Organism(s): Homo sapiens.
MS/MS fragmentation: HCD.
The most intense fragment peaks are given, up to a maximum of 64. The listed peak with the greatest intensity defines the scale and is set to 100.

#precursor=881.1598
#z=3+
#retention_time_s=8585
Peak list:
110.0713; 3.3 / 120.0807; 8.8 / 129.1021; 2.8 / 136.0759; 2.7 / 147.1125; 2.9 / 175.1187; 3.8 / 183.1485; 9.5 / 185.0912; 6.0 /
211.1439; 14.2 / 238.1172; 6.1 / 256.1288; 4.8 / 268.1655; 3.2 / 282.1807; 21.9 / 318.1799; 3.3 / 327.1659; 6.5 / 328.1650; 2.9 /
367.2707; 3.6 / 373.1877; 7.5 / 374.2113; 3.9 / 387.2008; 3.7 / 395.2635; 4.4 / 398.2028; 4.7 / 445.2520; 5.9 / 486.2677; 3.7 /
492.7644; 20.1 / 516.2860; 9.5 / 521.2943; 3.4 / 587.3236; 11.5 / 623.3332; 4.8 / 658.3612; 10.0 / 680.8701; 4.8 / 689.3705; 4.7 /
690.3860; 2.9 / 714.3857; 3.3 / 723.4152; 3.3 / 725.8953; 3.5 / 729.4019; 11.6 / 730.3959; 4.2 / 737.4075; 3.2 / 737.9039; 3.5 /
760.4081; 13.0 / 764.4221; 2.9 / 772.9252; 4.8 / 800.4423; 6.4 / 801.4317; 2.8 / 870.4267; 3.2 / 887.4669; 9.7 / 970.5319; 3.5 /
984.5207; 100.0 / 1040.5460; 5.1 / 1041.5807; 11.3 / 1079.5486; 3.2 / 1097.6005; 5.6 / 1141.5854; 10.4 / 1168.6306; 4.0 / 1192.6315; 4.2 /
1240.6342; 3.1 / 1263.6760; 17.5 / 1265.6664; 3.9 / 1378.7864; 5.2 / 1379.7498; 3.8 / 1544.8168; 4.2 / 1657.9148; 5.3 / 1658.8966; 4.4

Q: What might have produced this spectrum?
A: FGLSVPNVHGALAPLAIPSAAAAAAAAGR
Certainty: 0.99

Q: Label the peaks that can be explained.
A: 175.1187 = y1 | 374.2113 = y4 | 445.2520 = y5 | 516.2860 = y6 | 587.3236 = y7 | 658.3612 = y8 | 729.4019 = y9 | 800.4423 = y10 | 887.4669 = y11 | 984.5207 = y12 | 492.7644 = y12 2+ | 1097.6005 = y13 | 1168.6306 = y14 | 1378.7864 = y16 | 318.1799 = b3 | 1079.5486 = b11 | 1192.6315 = b12 | 1263.6760 = b13 | 680.8701 = b14 2+ | 737.4075 = b15 2+ | 772.9252 = b16 2+ | 1657.9148 = b17 | 870.4267 = y11-NH3 | 387.2008 = b4-H2O | 486.2677 = b5-H2O | 623.3332 = b13-H2O 2+ | 764.4221 = b16-NH3 2+ | 183.1485 = PL-CO internal | 185.0912 = PS internal | 211.1439 = PL internal | 238.1172 = PSA-H2O internal | 256.1288 = PSA internal | 282.1807 = LAP internal | 327.1659 = PSAA internal | 395.2635 = LAPL internal | 398.2028 = SVPN internal | 110.0713 = immonium H | 120.0807 = immonium F | 737.9039 = b15 2+ 13C

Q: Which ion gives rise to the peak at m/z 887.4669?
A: The ion observed at m/z 887.4669 is y11. It represents the last 11 residues (SAAAAAAAAGR), charge 1+.

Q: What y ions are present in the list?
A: y1, y4, y5, y6, y7, y8, y9, y10, y11, y12, y13, y14 and y16.

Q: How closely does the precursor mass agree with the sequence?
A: The deviation from the calculated m/z of 881.1573 is +2.9 ppm.